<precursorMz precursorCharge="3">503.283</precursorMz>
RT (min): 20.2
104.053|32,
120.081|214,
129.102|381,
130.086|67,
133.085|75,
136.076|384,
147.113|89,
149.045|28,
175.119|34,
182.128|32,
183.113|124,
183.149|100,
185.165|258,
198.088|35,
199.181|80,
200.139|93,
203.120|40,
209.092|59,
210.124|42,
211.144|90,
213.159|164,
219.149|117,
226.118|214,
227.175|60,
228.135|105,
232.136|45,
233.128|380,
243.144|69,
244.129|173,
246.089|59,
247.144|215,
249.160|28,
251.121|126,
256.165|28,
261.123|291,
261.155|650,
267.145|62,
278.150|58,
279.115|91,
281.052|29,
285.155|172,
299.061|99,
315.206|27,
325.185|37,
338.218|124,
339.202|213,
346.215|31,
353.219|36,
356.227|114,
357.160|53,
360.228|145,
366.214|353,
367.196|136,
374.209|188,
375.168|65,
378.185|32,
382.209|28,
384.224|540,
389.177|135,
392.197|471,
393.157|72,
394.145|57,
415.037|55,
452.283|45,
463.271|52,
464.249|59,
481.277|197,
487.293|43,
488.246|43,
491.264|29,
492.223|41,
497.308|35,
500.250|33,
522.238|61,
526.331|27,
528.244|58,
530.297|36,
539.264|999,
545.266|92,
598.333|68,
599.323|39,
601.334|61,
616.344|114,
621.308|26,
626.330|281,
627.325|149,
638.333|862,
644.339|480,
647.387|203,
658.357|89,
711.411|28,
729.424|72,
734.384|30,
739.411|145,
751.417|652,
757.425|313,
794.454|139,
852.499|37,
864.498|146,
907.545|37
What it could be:
- QVGVPYIIVFMNK (99%)
Mods: none
Molecular formula: C72H114N16O17S
Calculated monoisotopic mass: 1506.8269 Da
Bond coverage: 11 of 12
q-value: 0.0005
Observed mass: 1506.827 Da
Order taken from the database: Q1-V2
Annotated peaks:
  104.053 Imm-M
  120.081 Imm-F
  129.102 y(1)-H2O
  130.086 y(1)-NH3
  136.076 Imm-Y
  147.113 y(1)
  185.165 internal IV-CO
  199.181 internal II-CO
  200.139 a(2)
  210.124 b(2)-H2O
  213.159 internal IV
  219.149 internal VF-CO
  227.175 internal II
  228.135 b(2)
  233.128 internal PY-CO
  243.144 y(2)-H2O
  244.129 y(2)-NH3
  246.089 internal MN
  247.144 internal VF
  251.121 internal FM-CO
  256.165 internal VGV
  261.123 internal PY
  261.155 y(2)
  267.145 b(3)-H2O
  279.115 internal FM
  285.155 b(3)
  353.219 internal VGVP
  356.227 a(4)
  360.228 internal IVF
  366.214 b(4)-H2O
  367.196 b(4)-NH3
  374.209 internal PYI
  375.168 y(3)-NH3
  378.185 internal VFM
  384.224 b(4)
  392.197 y(3)
  393.157 internal FMN
  463.271 b(5)-H2O
  464.249 b(5)-NH3
  481.277 b(5)
  487.293 internal PYII
  522.238 y(4)-NH3
  539.264 y(4)
  616.344 a(6)
  621.308 y(5)-NH3
  626.330 b(6)-H2O
  638.333 y(5)
  644.339 b(6)
  729.424 a(7)
  734.384 y(6)-NH3
  739.411 b(7)-H2O
  751.417 y(6)
  757.425 b(7)
  852.499 b(8)-H2O
  864.498 y(7)

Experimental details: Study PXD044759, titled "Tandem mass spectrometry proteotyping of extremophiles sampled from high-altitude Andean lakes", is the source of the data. Environmental isolates cultivated from high-altitude Andean lakes were identified by tandem mass spectrometry proteotyping and compared with 16S rRNA gene sequencing. This dataset holds the shotgun proteome of isolate SS13, a potential new genus related to Chromatiaceae/Alteromonadaceae, searched against a Rheinheimera pan-proteome and its own genome-derived database. Peptides were generated by digestion with trypsin. Run on Q Exactive HF.